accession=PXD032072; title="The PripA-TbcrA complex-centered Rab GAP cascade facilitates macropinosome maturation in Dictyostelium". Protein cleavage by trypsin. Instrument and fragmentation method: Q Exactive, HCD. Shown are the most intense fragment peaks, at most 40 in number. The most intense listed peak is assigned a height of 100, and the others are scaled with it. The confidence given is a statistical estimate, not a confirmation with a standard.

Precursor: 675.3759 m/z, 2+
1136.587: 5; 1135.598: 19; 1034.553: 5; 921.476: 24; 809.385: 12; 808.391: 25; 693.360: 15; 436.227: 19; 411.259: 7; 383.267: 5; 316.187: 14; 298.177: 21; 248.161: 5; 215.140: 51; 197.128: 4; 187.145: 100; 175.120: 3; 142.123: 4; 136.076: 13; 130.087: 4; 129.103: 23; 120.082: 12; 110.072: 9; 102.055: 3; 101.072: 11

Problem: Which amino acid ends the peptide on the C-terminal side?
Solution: Lysine [K].

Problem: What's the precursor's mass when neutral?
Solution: That works out to 1348.737 Da: (m/z − 1.00728) × 2.

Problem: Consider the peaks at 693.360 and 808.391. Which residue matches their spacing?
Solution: A residue mass of 115.027, that of aspartate (D), matches the observed gap of 115.031.

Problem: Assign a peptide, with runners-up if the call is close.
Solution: TLTLIDSGIGMTK
Match confidence: firm
Could also be: none

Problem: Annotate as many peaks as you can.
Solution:
129.103,y1-H2O
130.087,y1-NH3
187.145,a2
197.128,b2-H2O
215.140,b2
248.161,y2
298.177,b3-H2O
316.187,b3
411.259,b4-H2O
436.227,y4
693.360,y7
808.391,y8
921.476,y9
1034.553,y10
1135.598,y11

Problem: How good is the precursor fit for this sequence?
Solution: The theoretical m/z is 675.3709, which gives an error of +7.4 ppm.

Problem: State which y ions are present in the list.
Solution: y2, y4, y7, y8, y9, y10 and y11.